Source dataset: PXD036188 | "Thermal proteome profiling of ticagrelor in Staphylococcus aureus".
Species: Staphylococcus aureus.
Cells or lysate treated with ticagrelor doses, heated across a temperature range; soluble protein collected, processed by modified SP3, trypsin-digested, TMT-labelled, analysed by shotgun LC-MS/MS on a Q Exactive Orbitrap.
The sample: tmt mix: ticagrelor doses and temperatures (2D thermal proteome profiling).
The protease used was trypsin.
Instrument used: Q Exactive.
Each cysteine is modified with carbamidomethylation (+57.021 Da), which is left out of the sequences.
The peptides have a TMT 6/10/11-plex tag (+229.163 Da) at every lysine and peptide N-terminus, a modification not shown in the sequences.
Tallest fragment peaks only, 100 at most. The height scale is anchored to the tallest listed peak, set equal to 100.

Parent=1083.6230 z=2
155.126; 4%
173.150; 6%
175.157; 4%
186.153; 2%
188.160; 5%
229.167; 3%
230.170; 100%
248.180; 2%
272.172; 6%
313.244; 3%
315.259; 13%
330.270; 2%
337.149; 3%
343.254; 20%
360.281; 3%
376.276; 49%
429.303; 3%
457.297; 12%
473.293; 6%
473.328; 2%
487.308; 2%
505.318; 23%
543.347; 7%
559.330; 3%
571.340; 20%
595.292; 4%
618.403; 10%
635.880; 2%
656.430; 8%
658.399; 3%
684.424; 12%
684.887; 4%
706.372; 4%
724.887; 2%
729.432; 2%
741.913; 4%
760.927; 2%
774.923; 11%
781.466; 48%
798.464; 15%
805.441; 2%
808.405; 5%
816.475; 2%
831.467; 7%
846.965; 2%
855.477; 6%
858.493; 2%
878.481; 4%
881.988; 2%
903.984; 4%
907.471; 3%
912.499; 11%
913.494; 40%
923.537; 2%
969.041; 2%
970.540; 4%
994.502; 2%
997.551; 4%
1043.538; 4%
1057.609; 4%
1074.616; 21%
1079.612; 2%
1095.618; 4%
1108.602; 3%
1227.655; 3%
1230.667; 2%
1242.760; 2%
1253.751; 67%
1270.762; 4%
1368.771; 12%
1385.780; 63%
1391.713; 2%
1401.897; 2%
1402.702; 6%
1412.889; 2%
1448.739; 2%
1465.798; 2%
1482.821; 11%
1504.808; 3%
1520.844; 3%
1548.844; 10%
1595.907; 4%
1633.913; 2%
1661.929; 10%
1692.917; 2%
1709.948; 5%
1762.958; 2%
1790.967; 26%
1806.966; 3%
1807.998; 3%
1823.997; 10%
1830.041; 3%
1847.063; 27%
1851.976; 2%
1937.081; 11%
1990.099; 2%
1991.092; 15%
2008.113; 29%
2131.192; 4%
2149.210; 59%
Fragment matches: [(376.276, "y1 +K"), (505.318, "y2 +E"), (618.403, "y3 +I"), (781.466, "y4 +Y"), (1253.751, "y6 +KD"), (1368.771, "y7 +D"), (684.887, "y7++"), (1482.821, "y8 +N"), (741.913, "y8++"), (1595.907, "y9 +L"), (1709.948, "y10 +N"), (855.477, "y10++"), (1823.997, "y11 +N"), (912.499, "y11++"), (343.254, "b1 +L"), (457.297, "b2 +N"), (571.340, "b3 +N"), (684.424, "b4 +L"), (798.464, "b5 +N"), (913.494, "b6 +D"), (1270.762, "b7 +K"), (635.880, "b7++"), (1385.780, "b8 +D"), (1548.844, "b9 +Y"), (774.923, "b9++"), (1661.929, "b10 +I"), (831.467, "b10++"), (1790.967, "b11 +E"), (487.308, "y2-H2O"), (878.481, "y5-H2O"), (1465.798, "y8-NH3"), (1692.917, "y10-NH3"), (846.965, "y10-NH3++"), (1806.966, "y11-NH3"), (903.984, "y11-NH3++"), (315.259, "a1"), (429.303, "a2"), (543.347, "a3"), (656.430, "a4"), (1242.760, "a7"), (1520.844, "a9"), (1074.616, "prec-H2O++"), (473.293, "int DK"), (230.170, "cleaved tag")]
Rank 1: LNNLNDKDYIEK
Match probability: 99%
Modified residues: only the fixed ones; Monoisotopic mass: 2165.2301 Da; Precursor error: +0.6 ppm; Matched intensity: 70%; Cleavages seen: 11 of 11; Order taken from the database: none